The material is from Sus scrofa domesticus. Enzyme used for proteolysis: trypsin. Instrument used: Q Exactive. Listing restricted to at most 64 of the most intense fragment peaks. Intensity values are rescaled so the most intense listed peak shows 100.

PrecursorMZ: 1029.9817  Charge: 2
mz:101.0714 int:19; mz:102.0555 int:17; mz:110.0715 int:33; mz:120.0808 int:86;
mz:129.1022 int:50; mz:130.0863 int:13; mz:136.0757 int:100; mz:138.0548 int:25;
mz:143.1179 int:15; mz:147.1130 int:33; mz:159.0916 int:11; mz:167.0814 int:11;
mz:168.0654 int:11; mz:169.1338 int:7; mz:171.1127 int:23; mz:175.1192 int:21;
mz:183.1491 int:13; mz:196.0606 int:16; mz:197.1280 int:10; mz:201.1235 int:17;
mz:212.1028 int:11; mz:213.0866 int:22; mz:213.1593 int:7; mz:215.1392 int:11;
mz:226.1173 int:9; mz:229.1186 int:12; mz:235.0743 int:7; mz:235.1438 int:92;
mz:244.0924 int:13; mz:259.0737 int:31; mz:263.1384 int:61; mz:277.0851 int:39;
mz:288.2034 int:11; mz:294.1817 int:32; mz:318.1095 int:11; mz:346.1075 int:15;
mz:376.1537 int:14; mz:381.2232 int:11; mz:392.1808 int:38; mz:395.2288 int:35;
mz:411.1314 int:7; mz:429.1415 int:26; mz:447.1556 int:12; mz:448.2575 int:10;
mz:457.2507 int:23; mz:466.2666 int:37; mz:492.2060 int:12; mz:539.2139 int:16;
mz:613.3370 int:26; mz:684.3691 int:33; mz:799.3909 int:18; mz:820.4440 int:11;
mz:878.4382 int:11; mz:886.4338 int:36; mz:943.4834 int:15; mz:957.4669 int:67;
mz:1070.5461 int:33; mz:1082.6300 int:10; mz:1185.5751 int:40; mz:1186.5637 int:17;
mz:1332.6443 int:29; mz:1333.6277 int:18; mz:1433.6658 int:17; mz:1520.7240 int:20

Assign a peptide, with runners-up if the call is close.
1) YVEM[Oxidation]STFDIASDAFATFK [0.90]

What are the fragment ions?
- y1, 147.1130
- y2, 294.1817
- y3, 395.2288
- y4, 466.2666
- y5, 613.3370
- y6, 684.3691
- y7, 799.3909
- y8, 886.4338
- y9, 957.4669
- y10, 1070.5461
- y11, 1185.5751
- y12, 1332.6443
- y14, 1520.7240
- b2, 263.1384
- b3, 392.1808
- b4, 539.2139
- y1-H2O, 129.1022
- y1-NH3, 130.0863
- y4-H2O, 448.2575
- a2, 235.1438
- VE-CO internal, 201.1235
- VE internal, 229.1186
- M[Oxidation]S internal, 235.0743
- EM[Oxidation]-H2O internal, 259.0737
- EM[Oxidation] internal, 277.0851
- VEM[Oxidation] internal, 376.1537
- immonium E, 102.0555
- immonium F, 120.0808
- immonium Y, 136.0757

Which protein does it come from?
Calcium binding protein 39 (CAB39, A0A4X1TIX1), residues 218 to 235.